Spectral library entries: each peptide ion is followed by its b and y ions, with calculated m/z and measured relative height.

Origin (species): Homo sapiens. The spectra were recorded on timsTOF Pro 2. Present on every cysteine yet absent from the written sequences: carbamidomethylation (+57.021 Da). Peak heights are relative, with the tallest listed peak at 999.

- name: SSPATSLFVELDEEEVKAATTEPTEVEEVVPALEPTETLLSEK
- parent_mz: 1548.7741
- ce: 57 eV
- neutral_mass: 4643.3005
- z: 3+
m/z,相対強度,帰属
476.271,157,y4
644.325,432,b7
791.393,328,b8
813.453,380,y15 2+
890.462,201,b9
1017.546,395,y9
1019.504,410,b10
1146.589,373,y10
1330.710,67,y12
1376.658,97,b13
1427.763,999,y13
1445.690,97,b27 2+
1526.831,67,y14
1609.280,313,b30 2+
1634.832,283,y30 2+
1733.812,67,b16
1754.942,283,y16
1877.930,410,y34 2+
1883.985,67,y17
END

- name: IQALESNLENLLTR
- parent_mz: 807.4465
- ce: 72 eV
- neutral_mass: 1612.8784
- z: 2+
m/z,相対強度,帰属
175.119,209,y1
242.150,238,b2
276.167,226,y2
313.187,999,b3
389.251,144,y3
502.335,74,y4
555.314,119,b5
616.378,323,y5
642.346,201,b6
745.420,130,y6
756.389,116,b7
858.504,62,y7
972.547,260,y8
1059.579,291,y9
1188.622,195,y10
1301.706,161,y11
1372.743,781,y12
1500.802,119,y13
END

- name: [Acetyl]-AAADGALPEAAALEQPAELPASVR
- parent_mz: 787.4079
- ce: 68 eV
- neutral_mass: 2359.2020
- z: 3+
m/z,相対強度,帰属
185.092,511,b2
256.129,891,b3
361.219,294,y3
371.156,449,b4
428.178,999,b5
432.257,186,y4
499.215,573,b6
529.309,542,y5
642.393,310,y6
655.359,271,y12 2+
771.436,256,y7
939.526,651,y9
1067.584,480,y10
1196.627,170,y11
1309.711,318,y12
1380.748,163,y13
END

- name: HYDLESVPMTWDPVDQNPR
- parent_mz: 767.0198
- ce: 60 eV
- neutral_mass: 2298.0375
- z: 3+
m/z,相対強度,帰属
265.124,53,b4 2+
272.172,349,y2
301.130,207,b2
373.161,183,b6 2+
413.214,284,y7 2+
416.156,325,b3
514.273,396,y4
529.241,284,b4
629.300,236,y5
658.283,201,b5
728.338,296,y12 2+
728.369,195,y6
745.315,307,b6
825.421,999,y7
844.384,136,b7
940.448,644,y8
941.436,313,b8
942.451,296,y16 2+
1126.528,183,y9
1173.525,254,b10
1227.575,183,y10
1359.604,331,b11
1455.669,124,y12
1474.631,343,b12
END

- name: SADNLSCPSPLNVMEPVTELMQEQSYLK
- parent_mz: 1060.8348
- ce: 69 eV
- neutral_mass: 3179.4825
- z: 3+
m/z,相対強度,帰属
274.103,480,b3
423.260,480,y3
501.230,551,b5
510.292,559,y4
588.262,384,b6
685.337,999,y11 2+
734.871,288,y12 2+
748.293,336,b7
767.393,288,y6
845.346,416,b8
895.452,352,y7
932.378,168,b9
1026.492,543,y8
1139.577,184,y9
1142.515,400,b11
1168.579,88,y20 2+
1217.106,384,y21 2+
1256.558,527,b12
1268.619,448,y10
1297.121,336,y22 2+
1355.626,471,b13
1369.667,192,y11
1565.788,288,y13
1694.831,296,y14
1825.871,176,y15
END

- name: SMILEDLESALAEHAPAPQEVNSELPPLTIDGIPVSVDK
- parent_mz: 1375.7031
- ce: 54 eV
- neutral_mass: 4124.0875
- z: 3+
m/z,相対強度,帰属
332.164,626,b3
448.240,595,y4
644.361,523,y6
677.385,444,y13 2+
689.317,357,b6
725.911,999,y14 2+
814.467,349,y8
929.494,357,y9
931.444,293,b8
1042.578,238,y10
1353.762,71,y13
1450.815,516,y14
1563.899,301,y15
1778.863,404,b17
1779.974,523,y17
1894.017,71,y18
END